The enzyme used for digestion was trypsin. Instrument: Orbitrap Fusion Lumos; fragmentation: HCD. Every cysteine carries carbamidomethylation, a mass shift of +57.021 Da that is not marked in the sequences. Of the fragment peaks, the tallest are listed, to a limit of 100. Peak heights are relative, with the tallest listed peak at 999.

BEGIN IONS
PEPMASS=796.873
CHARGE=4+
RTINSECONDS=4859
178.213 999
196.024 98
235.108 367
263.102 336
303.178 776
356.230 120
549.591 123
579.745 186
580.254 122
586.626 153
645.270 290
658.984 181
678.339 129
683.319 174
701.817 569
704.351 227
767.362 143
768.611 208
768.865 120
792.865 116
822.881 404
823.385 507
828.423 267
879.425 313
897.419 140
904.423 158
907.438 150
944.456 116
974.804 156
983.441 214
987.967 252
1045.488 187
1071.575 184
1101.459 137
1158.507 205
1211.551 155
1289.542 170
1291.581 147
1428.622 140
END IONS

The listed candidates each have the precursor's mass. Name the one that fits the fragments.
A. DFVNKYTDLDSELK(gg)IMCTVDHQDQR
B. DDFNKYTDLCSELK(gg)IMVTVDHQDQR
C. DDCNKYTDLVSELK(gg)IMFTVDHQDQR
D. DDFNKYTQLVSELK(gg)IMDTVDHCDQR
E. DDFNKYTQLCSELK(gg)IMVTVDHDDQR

Answer: A

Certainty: near certain, 99%
Fragment matches: {"235.108": "a2", "263.102": "b2", "303.178": "y2", "356.230": "int LK(gg)", "579.745": "y9(2+)", "586.626": "y13(3+)", "645.270": "y10(2+)", "683.319": "y5", "701.817": "y11(2+)", "767.362": "b6", "822.881": "y12(2+)", "823.385": "y12(2+) 13C", "879.425": "y13(2+)", "897.419": "y7", "974.804": "y23(3+)", "983.441": "b8", "1158.507": "y9", "1211.551": "b10", "1289.542": "y10"}